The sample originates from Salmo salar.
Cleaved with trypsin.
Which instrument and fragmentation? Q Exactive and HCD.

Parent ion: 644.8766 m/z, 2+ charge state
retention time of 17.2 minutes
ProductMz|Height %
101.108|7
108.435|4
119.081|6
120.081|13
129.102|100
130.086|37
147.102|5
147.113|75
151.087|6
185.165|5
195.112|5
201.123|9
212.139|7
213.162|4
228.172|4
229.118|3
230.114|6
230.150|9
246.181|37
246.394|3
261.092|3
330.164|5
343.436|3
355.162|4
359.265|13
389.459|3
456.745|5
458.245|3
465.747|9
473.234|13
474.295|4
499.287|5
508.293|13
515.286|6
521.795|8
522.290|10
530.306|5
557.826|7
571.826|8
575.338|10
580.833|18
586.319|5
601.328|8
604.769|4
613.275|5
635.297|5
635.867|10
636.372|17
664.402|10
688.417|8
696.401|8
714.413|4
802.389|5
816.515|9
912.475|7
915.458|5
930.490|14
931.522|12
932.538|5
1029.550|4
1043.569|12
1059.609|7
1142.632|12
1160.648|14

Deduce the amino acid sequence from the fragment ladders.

The precursor, m/z 644.8766 with charge state 2+, has neutral mass 1287.739 Da.

The y ions, taken from the C-terminus, build up from water plus a proton (19.018):
y1 147.113: +128.095 = K
y2 246.181: +99.068 = V
y3 359.265: +113.084 = L/I
y4 474.295: +115.030 = D
y5 575.338: +101.043 = T
y6 688.417: +113.079 = L/I
y7 816.515: +128.098 = K
y9 1059.609: +243.094 = a gap consistent with D + Q, or E + N, or G + W
y10 1160.648: +101.039 = T
Difference between MH+ and the last y ion: 128.10 = K

The b series is read from the N-terminus and starts from a proton (1.007):
b2 230.150: +229.143 = a gap consistent with K + T
b4 473.234: +243.084 = a gap consistent with D + Q, or E + N, or G + W
b5 601.328: +128.094 = K
b6 714.413: +113.085 = L/I
b8 930.490: +216.077 = a gap consistent with D + T, or E + S
b9 1043.569: +113.079 = L/I
b10 1142.632: +99.063 = V
Going from the last b ion to the whole peptide (MH+ minus water): 128.10 = K

So far the sequence reads KT{243.084}KLTDLVK, with masses in place of the unread parts. L stands for leucine or isoleucine, which have the same mass.

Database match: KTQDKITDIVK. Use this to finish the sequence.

243.084: QD, 243.086 by calculation
Total: 1287.740 Da calculated, 1287.739 Da from the precursor.

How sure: 99%
Fragment matches: y1-H2O (129.102), y1 (147.113), y2 (246.181), y1-NH3 (130.086), y10(2+) (580.833), precursor-NH3(2+) (636.372), y10 (1160.648), b8 (930.490), b4 (473.234), y3 (359.265), b9 (1043.569), b10 (1142.632), b9(2+) (522.290), precursor-H2O(2+) (635.867), y5 (575.338), int DI-CO (201.123), y7 (816.515), b8(2+) (465.747), b2 (230.150), y6 (688.417), b5 (601.328), b10(2+) (571.826), y9-NH3(2+) (521.795), b6-H2O (696.401), b2-H2O (212.139), y9 (1059.609), b8-H2O (912.475), a1 (101.108), int TQ (230.114), y9(2+) (530.306), b8-H2O(2+) (456.745), int ITD (330.164), y4 (474.295), y2-H2O (228.172), b6 (714.413), int DI (229.118)